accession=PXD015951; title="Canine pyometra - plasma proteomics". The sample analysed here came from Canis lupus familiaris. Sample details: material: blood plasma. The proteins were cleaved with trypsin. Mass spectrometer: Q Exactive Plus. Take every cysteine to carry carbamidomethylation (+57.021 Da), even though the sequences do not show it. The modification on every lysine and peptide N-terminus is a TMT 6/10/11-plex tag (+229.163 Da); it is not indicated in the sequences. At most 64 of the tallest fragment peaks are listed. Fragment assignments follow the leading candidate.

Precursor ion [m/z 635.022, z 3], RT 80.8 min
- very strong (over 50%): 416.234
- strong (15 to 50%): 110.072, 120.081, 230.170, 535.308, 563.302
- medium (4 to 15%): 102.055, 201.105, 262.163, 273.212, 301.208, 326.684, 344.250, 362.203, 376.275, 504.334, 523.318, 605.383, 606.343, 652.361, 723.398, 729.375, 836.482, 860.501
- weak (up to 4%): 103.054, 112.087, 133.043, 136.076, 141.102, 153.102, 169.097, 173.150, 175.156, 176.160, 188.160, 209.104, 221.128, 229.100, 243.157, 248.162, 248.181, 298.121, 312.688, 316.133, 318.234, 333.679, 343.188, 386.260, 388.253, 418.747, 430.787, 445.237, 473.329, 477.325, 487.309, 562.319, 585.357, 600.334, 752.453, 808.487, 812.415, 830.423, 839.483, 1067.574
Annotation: 376.275 -> y1 +K | 504.334 -> y2 +Q | 605.383 -> y3 +T | 752.453 -> y4 +F | 839.483 -> y5 +S | 1067.574 -> y7 +PM | 386.260 -> b2 +VG | 523.318 -> b3 +H | 262.163 -> b3++ | 652.361 -> b4 +E | 326.684 -> b4++ | 723.398 -> b5 +A | 362.203 -> b5++ | 836.482 -> b6 +L | 418.747 -> b6++ | 487.309 -> y2-NH3 | 808.487 -> a6 | 298.121 -> PMS-H2O internal | 316.133 -> PMS internal | 102.055 -> imm. E | 110.072 -> imm. H | 120.081 -> imm. F | 230.170 -> cleaved tag
Hits:
#1 VGHEALPMSFTQK	confident
Modifications: only the fixed ones; Calculated mass: 1902.0439 Da; Matched intensity: 38%; Neutral mass: 1902.044 Da; Specificity: one end was not made by the enzyme; Order not shown by the fragments: V1-G2, P7-M8